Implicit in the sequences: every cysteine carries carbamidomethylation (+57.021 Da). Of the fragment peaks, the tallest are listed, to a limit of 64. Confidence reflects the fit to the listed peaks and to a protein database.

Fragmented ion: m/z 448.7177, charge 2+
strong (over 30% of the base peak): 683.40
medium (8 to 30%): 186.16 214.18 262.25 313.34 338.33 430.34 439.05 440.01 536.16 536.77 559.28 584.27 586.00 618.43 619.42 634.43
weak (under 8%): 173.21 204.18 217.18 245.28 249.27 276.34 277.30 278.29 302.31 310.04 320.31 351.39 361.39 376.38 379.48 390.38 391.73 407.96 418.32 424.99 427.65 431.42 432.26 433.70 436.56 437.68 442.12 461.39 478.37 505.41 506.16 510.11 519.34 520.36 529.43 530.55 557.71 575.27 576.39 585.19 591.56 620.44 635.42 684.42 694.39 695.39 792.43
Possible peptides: {"NVVMDYR": "probable"}
Formula: C38H61N11O12S | Calculated monoisotopic mass: 895.4222 Da | Matched intensity: 41% | Observed mass: 895.421 Da | Order taken from the database: N1-V2, M4-D5, Y6-R7
Identified fragments:
ion	m/z
a2	186.16
b2	214.18
b3	313.34
y2	338.33
b5	559.28
y4	584.27
y4 iso1	585.19
y5	683.40
y5 iso1	684.42
a6	694.39

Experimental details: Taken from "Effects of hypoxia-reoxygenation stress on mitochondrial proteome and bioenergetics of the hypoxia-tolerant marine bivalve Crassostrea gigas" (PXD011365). Organism(s): Magallana gigas. enzyme=trypsin. Fragment masses are of low resolution, good to about 0.5 m/z.